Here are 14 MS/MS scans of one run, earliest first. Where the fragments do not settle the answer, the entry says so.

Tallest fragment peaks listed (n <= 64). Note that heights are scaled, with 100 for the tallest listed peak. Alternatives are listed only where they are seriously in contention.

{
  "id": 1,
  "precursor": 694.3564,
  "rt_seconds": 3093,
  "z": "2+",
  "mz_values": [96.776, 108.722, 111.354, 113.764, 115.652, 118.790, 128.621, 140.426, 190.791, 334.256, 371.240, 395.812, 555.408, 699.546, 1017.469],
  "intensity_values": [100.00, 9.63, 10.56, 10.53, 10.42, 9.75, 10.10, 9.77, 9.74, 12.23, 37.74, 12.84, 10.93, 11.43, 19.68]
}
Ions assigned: 371.240 y3 +PVR, 1017.469 b9
Putative peptide: EAQGVNRFDPVR
Confidence: toss-up, 60%

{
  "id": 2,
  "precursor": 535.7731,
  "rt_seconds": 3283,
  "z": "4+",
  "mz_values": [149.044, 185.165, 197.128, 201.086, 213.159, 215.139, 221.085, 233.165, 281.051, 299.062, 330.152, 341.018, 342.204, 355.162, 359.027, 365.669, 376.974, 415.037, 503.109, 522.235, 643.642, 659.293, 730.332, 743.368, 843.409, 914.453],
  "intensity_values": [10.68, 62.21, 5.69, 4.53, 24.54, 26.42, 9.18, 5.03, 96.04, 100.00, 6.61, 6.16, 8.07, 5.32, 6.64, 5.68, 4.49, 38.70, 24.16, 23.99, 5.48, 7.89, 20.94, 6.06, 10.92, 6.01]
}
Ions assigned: 522.235 y5, 659.293 y6 +H, 330.152 y6²⁺, 730.332 y7 +A, 365.669 y7²⁺, 843.409 y8 +I, 914.453 y9 +A, 743.368 y14²⁺, 213.159 b2 +LV, 342.204 b3 +E, 185.165 a2
Putative peptide: LVEIAEKEDAQAIAHGC(cam)TGK
Confidence: very likely, 90%
Formula: C90H150N26O32S
Order not shown by the fragments: L1-V2, I4-E6, K7-Q11, G16-K20

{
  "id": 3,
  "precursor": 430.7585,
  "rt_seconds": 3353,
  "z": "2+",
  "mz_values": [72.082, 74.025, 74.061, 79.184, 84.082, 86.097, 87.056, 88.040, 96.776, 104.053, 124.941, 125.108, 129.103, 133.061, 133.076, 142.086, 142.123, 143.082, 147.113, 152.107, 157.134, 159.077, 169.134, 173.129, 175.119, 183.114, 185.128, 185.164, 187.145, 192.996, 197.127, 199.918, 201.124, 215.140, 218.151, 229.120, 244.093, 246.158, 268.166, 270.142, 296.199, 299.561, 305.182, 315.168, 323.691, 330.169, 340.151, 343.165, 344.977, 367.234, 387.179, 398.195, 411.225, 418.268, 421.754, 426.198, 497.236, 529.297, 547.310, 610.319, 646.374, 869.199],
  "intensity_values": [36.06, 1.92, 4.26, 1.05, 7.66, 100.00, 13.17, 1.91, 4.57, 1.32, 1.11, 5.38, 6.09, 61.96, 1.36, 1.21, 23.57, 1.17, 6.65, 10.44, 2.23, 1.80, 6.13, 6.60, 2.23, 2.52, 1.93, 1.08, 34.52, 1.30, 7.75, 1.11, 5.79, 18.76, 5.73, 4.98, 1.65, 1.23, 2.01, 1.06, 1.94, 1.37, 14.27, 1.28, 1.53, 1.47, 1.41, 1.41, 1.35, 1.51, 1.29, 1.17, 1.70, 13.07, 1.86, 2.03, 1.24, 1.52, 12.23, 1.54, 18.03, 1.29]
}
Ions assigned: 147.113 y1 +K, 218.151 y2 +A, 305.182 y3 +S, 418.268 y4 +L, 547.310 y5 +E, 646.374 y6 +V, 323.691 y6²⁺, 215.140 b2 +LT, 129.103 y1-H2O, 201.124 y2-NH3, 529.297 y5-H2O, 197.127 b2-H2O, 296.199 b3-H2O, 187.145 a2, 421.754 precursor-H2O²⁺, 159.077 internal SA, 229.120 internal VE, 330.169 internal TVE, 72.082 V immonium, 74.061 T immonium, 84.082 K-NH3 immonium, 86.097 L/I immonium
Putative peptide: LTVELSAK
Confidence: near certain, 99%
Formula: C38H69N9O13
Order not shown by the fragments: L1-T2

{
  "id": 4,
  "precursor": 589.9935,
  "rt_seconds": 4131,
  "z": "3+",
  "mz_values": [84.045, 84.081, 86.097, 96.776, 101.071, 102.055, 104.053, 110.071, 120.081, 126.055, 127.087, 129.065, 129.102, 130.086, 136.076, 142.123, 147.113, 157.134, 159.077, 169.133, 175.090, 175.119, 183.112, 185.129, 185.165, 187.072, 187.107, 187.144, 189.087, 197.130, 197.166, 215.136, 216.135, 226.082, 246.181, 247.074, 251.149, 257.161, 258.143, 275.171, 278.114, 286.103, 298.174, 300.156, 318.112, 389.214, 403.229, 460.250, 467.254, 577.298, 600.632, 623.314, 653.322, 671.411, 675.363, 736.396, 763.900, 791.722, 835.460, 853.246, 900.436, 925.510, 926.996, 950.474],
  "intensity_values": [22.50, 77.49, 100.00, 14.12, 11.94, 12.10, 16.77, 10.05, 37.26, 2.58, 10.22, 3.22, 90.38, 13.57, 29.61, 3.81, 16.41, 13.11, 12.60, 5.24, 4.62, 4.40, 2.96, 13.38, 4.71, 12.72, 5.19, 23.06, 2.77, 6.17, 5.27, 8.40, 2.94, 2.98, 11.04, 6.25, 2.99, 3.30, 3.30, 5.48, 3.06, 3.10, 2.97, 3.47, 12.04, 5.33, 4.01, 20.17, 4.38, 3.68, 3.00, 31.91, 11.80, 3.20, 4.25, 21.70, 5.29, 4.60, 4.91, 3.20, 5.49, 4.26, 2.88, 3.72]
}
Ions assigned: 147.113 y1 +K, 275.171 y2 +Q, 403.229 y4 +GA, 460.250 y5 +G, 623.314 y6 +Y, 736.396 y7 +I, 835.460 y8 +V, 763.900 y14²⁺, 671.411 b6, 467.254 b8²⁺ +FD, 129.102 y1-H2O, 130.086 y1-NH3, 257.161 y2-H2O, 258.143 y2-NH3, 278.114 internal YGG, 84.045 Q-NH3 immonium, 84.081 K-NH3 immonium, 86.097 L/I immonium, 101.071 Q immonium, 120.081 F immonium, 136.076 Y immonium
Putative peptide: KIDVSKFDVIYGGAQK
Confidence: near certain, 99%
Formula: C81H130N20O24
Order not shown by the fragments: K1-I2, D3-K6, F7-D8, G13-A14

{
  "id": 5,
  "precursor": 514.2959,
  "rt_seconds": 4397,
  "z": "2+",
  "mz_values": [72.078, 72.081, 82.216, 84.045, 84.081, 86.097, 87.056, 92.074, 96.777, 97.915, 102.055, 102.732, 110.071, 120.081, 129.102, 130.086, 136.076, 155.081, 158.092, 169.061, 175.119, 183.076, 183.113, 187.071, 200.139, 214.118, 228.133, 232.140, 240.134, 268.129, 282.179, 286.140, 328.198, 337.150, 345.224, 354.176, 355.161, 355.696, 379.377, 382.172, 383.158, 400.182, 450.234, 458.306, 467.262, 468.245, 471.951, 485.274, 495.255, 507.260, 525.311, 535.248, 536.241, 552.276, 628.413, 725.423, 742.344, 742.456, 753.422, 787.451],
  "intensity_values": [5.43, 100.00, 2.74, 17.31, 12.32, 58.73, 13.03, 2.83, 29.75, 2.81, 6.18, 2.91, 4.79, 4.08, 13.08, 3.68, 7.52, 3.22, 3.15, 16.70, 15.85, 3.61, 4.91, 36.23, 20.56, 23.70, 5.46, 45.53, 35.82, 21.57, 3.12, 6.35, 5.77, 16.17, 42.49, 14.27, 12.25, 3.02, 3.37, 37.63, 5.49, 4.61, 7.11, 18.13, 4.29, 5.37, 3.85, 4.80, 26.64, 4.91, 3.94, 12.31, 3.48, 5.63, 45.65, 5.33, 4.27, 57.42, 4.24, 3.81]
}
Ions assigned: 175.119 y1 +R, 232.140 y2 +G, 345.224 y3 +I, 458.306 y4 +L, 628.413 y6 +IG, 742.456 y7 +N, 187.071 b2 +EG, 286.140 b3 +V, 400.182 b4 +N, 158.092 y1-NH3, 328.198 y3-NH3, 725.423 y7-NH3, 169.061 b2-H2O, 268.129 b3-H2O, 382.172 b4-H2O, 383.158 b4-NH3, 495.255 b5-H2O, 552.276 b6-H2O, 102.055 a1, 200.139 internal NI-CO, 214.118 internal VN, 228.133 internal NI, 72.081 V immonium, 84.045 E-H2O immonium, 86.097 L/I immonium, 87.056 N immonium
Putative peptide: EGVNIGLIGR
Confidence: near certain, 99%
Formula: C44H78N14O14
Order not shown by the fragments: E1-G2, I5-G6

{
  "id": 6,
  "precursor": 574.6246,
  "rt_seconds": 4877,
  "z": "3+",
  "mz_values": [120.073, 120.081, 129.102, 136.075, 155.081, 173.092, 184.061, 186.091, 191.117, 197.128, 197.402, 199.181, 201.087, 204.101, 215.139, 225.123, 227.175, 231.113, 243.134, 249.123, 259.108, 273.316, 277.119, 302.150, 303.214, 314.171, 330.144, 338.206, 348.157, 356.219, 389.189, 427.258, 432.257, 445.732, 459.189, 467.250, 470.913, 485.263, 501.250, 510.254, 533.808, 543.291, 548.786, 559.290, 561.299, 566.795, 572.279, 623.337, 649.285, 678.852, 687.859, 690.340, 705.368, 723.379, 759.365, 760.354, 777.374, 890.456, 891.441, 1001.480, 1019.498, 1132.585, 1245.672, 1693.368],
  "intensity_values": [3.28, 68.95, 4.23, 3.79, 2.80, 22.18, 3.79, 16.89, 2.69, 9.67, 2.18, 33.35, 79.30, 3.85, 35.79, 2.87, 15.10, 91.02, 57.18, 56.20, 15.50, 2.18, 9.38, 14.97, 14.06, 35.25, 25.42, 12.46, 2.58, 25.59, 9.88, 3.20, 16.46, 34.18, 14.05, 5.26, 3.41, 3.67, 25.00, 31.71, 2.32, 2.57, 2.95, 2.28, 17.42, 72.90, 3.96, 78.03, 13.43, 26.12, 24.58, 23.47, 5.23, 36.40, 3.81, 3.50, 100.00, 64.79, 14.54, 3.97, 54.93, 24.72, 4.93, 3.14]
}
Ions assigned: 303.214 y2 +RK, 432.257 y3 +E, 561.299 y4 +E, 690.340 y5 +E, 777.374 y6 +S, 389.189 y6²⁺, 890.456 y7 +I, 445.732 y7²⁺, 1019.498 y8 +E, 510.254 y8²⁺, 1132.585 y9 +L, 566.795 y9²⁺, 1245.672 y10 +L, 623.337 y10²⁺, 687.859 y11²⁺ +E, 723.379 y12²⁺ +A, 277.119 b2 +EF, 348.157 b3 +A, 129.102 y1-H2O, 543.291 y4-H2O, 759.365 y6-H2O, 760.354 y6-NH3, 1001.480 y8-H2O, 501.250 y8-H2O²⁺, 678.852 y11-H2O²⁺, 259.108 b2-H2O, 330.144 b3-H2O, 459.189 b4-H2O, 249.123 a2, 173.092 internal AE-CO, 199.181 internal LL-CO, 201.087 internal AE, 215.139 internal EL-CO, 225.123 internal EL-H2O, 227.175 internal LL, 243.134 internal EL, 314.171 internal AEL, 338.206 internal ELL-H2O, 356.219 internal ELL, 427.258 internal AELL, 485.263 internal ELLE, 120.081 F immonium
Putative peptide: EFAELLEISEEERK
Confidence: near certain, 99%
Formula: C75H120N18O28
Order not shown by the fragments: E1-F2, R13-K14

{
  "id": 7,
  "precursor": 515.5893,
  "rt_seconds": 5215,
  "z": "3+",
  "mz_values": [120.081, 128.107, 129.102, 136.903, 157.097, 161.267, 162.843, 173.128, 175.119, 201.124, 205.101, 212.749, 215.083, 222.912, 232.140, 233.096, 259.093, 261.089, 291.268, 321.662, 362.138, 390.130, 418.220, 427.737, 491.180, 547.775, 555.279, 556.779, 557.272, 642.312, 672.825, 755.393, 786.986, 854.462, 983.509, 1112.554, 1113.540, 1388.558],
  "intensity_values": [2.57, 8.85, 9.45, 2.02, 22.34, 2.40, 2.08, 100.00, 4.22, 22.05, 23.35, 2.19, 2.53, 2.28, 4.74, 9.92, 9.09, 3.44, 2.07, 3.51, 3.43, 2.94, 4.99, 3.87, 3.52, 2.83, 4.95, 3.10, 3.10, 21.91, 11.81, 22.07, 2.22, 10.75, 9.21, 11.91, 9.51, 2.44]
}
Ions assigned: 175.119 y1 +R, 232.140 y2 +G, 418.220 y3 +W, 555.279 y4 +H, 642.312 y5 +S, 321.662 y5²⁺, 755.393 y6 +L, 854.462 y7 +V, 427.737 y7²⁺, 983.509 y8 +E, 1112.554 y9 +E, 556.779 y9²⁺, 672.825 y11²⁺ +TM, 201.124 b2 +TV, 547.775 y9-H2O²⁺, 173.128 a2, 205.101 internal TM-CO, 215.083 internal TM-H2O, 233.096 internal TM, 259.093 internal EE, 261.089 internal ME, 362.138 internal TME, 491.180 internal TMEE
Putative peptide: TVTMEEVLSHWGR
Confidence: near certain, 99%
Formula: C67H105N19O21S
Order not shown by the fragments: T1-V2, T3-M4

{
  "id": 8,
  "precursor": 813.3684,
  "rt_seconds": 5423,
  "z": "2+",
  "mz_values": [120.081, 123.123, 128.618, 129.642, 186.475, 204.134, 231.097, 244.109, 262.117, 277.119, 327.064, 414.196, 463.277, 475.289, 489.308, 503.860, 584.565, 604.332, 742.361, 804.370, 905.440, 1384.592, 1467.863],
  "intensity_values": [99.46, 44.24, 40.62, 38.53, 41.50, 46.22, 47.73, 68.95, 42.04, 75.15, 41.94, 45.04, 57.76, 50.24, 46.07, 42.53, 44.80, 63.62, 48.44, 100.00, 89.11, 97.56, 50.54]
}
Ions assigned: 905.440 y7, 1384.592 y11, 414.196 b4, 804.370 precursor-H2O²⁺, 120.081 F immonium
Putative peptide: QLDGC(cam)FEEMVEIR
Confidence: very likely, 90%
Formula: C68H108N18O24S2
Order not shown by the fragments: Q1-L2, D3-G4, C5-F6, E7-R13

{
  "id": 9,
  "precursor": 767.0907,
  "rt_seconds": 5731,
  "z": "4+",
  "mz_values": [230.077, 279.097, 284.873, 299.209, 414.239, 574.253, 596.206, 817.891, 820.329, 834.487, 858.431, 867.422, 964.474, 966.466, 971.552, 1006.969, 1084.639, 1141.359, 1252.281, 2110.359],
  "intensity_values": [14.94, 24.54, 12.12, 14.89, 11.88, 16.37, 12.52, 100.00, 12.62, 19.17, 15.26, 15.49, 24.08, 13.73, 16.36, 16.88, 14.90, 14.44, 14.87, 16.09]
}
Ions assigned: 964.474 y8, 817.891 y14²⁺, 867.422 y15²⁺ +V, 574.253 b5, 820.329 b7 +MD, 858.431 y15-H2O²⁺, 230.077 internal ND, 279.097 internal YD
Putative peptide: AEIEMMDAYDYVVENDNVETAC(cam)DKIK
Confidence: toss-up, 60%

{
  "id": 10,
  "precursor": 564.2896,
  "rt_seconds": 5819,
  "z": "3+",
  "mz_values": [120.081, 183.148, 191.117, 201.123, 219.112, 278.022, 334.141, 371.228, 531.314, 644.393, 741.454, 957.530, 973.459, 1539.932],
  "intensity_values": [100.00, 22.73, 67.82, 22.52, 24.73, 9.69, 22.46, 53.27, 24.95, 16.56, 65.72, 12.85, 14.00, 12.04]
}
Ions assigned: 531.314 y5, 644.393 y6 +I, 741.454 y7 +P, 371.228 y7²⁺, 957.530 y9 +DT, 219.112 b2 +AF, 334.141 b3 +D, 191.117 a2, 120.081 F immonium
Putative peptide: AFDLTEGDTPIAEALK
Confidence: very likely, 90%
Formula: C75H119N17O27
Order not shown by the fragments: A1-F2, L4-G7, D8-T9, A12-K16

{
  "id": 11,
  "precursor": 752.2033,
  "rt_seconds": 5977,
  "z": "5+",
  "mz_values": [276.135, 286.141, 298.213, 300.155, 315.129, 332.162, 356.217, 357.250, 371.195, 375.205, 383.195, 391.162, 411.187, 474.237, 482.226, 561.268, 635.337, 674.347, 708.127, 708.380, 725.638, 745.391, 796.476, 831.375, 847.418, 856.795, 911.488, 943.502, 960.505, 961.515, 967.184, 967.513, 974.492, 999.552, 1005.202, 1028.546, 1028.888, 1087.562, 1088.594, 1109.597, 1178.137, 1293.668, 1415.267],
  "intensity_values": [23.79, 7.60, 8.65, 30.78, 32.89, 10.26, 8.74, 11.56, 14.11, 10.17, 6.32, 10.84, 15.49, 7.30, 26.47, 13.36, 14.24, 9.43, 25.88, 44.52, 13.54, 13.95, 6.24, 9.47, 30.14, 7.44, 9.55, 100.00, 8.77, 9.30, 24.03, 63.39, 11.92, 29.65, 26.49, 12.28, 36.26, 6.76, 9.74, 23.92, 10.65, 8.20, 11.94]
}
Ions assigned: 357.250 y3 +LPK, 635.337 y5 +YD, 847.418 y7 +PD, 960.505 y8 +L, 1088.594 y9 +K, 999.552 y17²⁺, 1109.597 y19²⁺ +GY, 1178.137 y20²⁺ +H, 856.795 y23³⁺ +AAA, 943.502 y25³⁺ +PY, 967.184 y26³⁺ +A, 1028.546 y28³⁺ +AI, 375.205 b3 +VFQ, 561.268 b5 +DA, 674.347 b6 +L, 745.391 b7 +A, 911.488 b9-H2O, 276.135 internal FQ, 298.213 internal LAI, 300.155 internal DAL, 315.129 internal QDA, 332.162 internal APY, 371.195 internal DALA, 391.162 internal FQD, 474.237 internal PYAAA, 961.515 y8 isotope, 967.513 y26³⁺ isotope, 1028.888 y28³⁺ isotope
Putative peptide: VFQDALAIAPYAAAHGYPILLTEKDKLPDYDLPK
Confidence: very likely, 90%
Formula: C177H270N40O50
Order not shown by the fragments: V1-Q3, D4-A5, P10-Y11, G16-Y17, P18-D25, P28-D29, Y30-D31, L32-K34

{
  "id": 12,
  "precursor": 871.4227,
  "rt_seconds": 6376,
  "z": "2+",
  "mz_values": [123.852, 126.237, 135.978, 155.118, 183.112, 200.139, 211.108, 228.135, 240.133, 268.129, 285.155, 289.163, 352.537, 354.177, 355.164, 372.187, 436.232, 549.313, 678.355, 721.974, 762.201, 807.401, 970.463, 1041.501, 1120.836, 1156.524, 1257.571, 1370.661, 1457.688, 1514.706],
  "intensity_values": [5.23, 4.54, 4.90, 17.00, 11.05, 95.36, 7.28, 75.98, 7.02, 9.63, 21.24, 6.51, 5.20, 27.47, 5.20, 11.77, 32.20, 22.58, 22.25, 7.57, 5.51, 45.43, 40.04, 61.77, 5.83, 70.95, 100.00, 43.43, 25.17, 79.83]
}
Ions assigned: 289.163 y2 +NR, 436.232 y3 +F, 549.313 y4 +I, 678.355 y5 +E, 807.401 y6 +E, 970.463 y7 +Y, 1041.501 y8 +A, 1156.524 y9 +D, 1257.571 y10 +T, 1370.661 y11 +L, 1457.688 y12 +S, 1514.706 y13 +G, 228.135 b2 +NL, 285.155 b3 +G, 372.187 b4 +S, 211.108 b2-NH3, 268.129 b3-NH3, 354.177 b4-H2O, 355.164 b4-NH3, 200.139 a2
Putative peptide: NLGSLTDAYEEIFNR
Confidence: near certain, 99%
Formula: C76H116N20O27
Order not shown by the fragments: N1-L2, N14-R15

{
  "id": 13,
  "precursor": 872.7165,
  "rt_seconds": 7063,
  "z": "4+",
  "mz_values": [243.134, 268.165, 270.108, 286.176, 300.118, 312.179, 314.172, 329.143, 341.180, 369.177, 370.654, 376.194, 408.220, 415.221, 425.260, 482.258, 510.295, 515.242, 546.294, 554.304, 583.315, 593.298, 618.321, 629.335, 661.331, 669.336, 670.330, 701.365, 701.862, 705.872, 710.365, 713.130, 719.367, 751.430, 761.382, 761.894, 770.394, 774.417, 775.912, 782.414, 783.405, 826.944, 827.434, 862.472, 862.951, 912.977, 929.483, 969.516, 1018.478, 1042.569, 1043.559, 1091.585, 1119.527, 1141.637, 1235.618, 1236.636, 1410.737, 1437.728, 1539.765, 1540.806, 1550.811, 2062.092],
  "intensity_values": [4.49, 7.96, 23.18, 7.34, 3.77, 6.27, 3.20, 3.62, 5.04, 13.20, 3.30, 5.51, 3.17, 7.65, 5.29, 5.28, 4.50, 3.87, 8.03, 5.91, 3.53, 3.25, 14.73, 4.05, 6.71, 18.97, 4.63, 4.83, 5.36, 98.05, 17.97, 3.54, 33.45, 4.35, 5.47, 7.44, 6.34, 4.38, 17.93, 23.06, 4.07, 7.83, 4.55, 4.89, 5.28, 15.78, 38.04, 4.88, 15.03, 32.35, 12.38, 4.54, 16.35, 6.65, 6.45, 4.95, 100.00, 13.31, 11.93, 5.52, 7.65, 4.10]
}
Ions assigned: 312.179 y2 +HR, 425.260 y3 +I, 554.304 y4 +E, 669.336 y5 +D, 782.414 y6 +I, 929.483 y7 +F, 1042.569 y8 +L, 1141.637 y9 +V, 1410.737 y12 +PGD, 705.872 y12²⁺, 1539.765 y13 +E, 770.394 y13²⁺, 826.944 y14²⁺ +L, 912.977 y16²⁺ +TA, 969.516 y17²⁺ +L, 515.242 b6, 1437.728 b15, 719.367 b15²⁺, 1550.811 b16 +I, 775.912 b16²⁺, 761.382 y13-H2O²⁺, 329.143 b4-H2O, 710.365 b15-H2O²⁺, 243.134 internal IE, 268.165 internal LTA-H2O, 270.108 internal PGD, 286.176 internal LTA, 314.172 internal AIE, 369.177 internal PGDV, 415.221 internal TALE, 482.258 internal PGDVL
Putative peptide: TTSGPAIERPGDLAAILTALEPGDVLFIDEIHR
Confidence: very likely, 90%
Formula: C155H251N41O50
Order not shown by the fragments: T1-A6, I7-A15, T18-A19, P22-D24, H32-R33

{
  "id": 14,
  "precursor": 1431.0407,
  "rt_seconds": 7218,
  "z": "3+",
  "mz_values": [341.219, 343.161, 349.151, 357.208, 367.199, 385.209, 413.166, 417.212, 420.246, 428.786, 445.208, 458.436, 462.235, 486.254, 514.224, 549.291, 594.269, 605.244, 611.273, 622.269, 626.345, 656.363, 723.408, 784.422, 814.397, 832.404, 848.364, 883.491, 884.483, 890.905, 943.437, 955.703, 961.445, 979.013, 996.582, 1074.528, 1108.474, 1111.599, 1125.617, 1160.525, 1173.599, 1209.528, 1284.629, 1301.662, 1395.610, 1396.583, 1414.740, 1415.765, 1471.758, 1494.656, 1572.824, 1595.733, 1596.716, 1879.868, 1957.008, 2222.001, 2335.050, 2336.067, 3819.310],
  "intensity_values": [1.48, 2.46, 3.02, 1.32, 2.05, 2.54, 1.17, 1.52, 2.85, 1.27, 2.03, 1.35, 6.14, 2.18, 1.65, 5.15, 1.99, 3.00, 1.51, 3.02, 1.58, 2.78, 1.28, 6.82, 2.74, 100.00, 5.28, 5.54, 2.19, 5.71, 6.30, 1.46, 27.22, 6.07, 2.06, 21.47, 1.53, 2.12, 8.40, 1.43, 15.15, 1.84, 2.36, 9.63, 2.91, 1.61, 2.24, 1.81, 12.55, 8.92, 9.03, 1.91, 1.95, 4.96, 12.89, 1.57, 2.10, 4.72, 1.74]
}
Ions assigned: 420.246 y4, 549.291 y5 +E, 832.404 y8 +PGE, 961.445 y9 +E, 1074.528 y10 +L, 1173.599 y11 +V, 1301.662 y12 +Q, 1414.740 y13 +L, 1471.758 y14 +G, 1572.824 y15 +T, 1957.008 y19, 979.013 y19²⁺, 349.151 b3 +QGY, 462.235 b4 +L, 622.269 b5 +C(cam), 848.364 b7 +PE, 1108.474 b9 +PY, 1209.528 b10 +T, 1395.610 b11 +W, 1494.656 b12 +V, 1595.733 b13 +T, 1879.868 b16 +NAV, 2222.001 b19 +NLD, 814.397 y8-H2O, 943.437 y9-H2O, 1284.629 y12-NH3, 445.208 b4-NH3, 605.244 b5-NH3, 594.269 a5, 341.219 internal LQV, 343.161 internal NLD, 385.209 internal LPSS, 413.166 internal EPGE, 486.254 internal PSSLT
Putative peptide: QGYLC(cam)PEPYTWVTNAVNLDLPSSLTGLQVLEPGEETTAK
Confidence: near certain, 99%
Formula: C191H296N46O64S
Order not shown by the fragments: Q1-Y3, P6-E7, P8-Y9, N14-V16, N17-D19, P21-L24, P32-E34, T36-K39

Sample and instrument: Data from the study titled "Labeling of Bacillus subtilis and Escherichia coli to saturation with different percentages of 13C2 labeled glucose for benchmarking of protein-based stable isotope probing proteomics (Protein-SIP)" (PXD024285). Species in the dataset: Escherichia coli and Bacillus subtilis subsp. subtilis 6051-HGW. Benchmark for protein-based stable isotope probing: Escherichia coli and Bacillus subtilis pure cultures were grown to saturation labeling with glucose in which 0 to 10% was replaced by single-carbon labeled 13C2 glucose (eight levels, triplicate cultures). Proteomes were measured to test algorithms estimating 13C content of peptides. Recorded for this sample: strain: ATCC 6051; material: cells; medium: Bacillus minimal medium with glucose; treatment: glucose-2-13C labeling; dose: 0% 13C2 glucose (natural abundance). Peptides were generated by digestion with trypsin. Data were collected with HCD fragmentation on Q Exactive Plus.